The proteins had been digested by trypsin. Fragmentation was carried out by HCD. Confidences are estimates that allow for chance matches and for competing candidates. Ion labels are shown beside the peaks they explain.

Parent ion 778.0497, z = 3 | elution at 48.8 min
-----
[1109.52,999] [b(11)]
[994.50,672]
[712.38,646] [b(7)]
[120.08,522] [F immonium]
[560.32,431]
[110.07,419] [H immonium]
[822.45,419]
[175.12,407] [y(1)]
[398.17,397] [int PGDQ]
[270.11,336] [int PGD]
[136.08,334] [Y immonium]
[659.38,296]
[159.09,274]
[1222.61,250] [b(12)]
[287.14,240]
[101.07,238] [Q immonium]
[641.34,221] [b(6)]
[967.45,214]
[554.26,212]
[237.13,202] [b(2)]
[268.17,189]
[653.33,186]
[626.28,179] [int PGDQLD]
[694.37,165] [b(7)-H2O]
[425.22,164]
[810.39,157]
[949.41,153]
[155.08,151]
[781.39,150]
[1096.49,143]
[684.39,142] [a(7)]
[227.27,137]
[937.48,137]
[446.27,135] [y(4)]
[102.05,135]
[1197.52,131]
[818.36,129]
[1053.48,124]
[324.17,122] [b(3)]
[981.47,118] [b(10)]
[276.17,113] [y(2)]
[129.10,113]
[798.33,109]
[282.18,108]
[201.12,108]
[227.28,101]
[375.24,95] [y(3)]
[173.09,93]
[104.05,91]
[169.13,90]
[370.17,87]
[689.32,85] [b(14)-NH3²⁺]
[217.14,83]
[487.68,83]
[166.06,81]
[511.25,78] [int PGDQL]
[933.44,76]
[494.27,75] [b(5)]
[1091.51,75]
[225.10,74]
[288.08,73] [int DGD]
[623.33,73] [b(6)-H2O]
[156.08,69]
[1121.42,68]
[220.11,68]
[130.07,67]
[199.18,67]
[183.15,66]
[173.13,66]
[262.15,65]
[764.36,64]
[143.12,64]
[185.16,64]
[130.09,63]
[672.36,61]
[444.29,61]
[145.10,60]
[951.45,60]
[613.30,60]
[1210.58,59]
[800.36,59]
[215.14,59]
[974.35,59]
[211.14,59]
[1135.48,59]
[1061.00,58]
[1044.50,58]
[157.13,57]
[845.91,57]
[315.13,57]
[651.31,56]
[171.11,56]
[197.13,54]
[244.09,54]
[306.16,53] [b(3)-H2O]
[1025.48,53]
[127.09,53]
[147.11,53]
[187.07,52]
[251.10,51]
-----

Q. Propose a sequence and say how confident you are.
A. VHSIGFAPGDQLDGDYVDAVTR [near certain]

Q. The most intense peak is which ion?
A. The ion at m/z 1109.52 is b(11), corresponding to the first 11 residues (VHSIGFAPGDQ), charge 1+.

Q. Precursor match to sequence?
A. The m/z calculates to 778.0450, so the error is +6.1 ppm.

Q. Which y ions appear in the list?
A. y1, y2, y3 and y4.

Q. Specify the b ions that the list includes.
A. b2, b3, b5, b6, b7, b10, b11 and b12.